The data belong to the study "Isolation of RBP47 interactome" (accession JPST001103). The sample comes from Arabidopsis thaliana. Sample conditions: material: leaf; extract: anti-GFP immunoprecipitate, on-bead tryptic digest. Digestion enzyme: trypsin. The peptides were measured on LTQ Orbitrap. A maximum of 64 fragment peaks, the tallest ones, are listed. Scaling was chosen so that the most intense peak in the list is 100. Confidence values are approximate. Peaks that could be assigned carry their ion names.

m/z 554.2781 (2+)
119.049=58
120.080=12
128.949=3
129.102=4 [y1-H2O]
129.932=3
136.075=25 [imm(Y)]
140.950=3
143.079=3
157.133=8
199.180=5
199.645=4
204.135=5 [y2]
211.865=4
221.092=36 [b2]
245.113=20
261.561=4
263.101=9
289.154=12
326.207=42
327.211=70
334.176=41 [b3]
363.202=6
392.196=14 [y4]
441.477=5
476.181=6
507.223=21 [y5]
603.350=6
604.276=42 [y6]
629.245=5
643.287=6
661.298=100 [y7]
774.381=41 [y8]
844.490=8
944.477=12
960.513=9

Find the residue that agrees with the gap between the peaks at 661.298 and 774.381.
Between the peaks lies a gap of 113.083, matching leucine or isoleucine (L/I), for which the residue mass is 113.084.

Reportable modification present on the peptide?
Yes, it carries deamidation on N7.

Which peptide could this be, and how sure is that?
{"YGLIGPN[Deamidated]GMGK": "99%"}

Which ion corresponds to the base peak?
The peak at m/z 661.298 belongs to y7, i.e. the last 7 residues (GPNGMGK), charge 1+.

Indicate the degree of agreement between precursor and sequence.
Against the calculated m/z of 554.2788, the error is -1.2 ppm.

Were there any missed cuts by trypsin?
No, none.

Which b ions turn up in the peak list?
b2 and b3.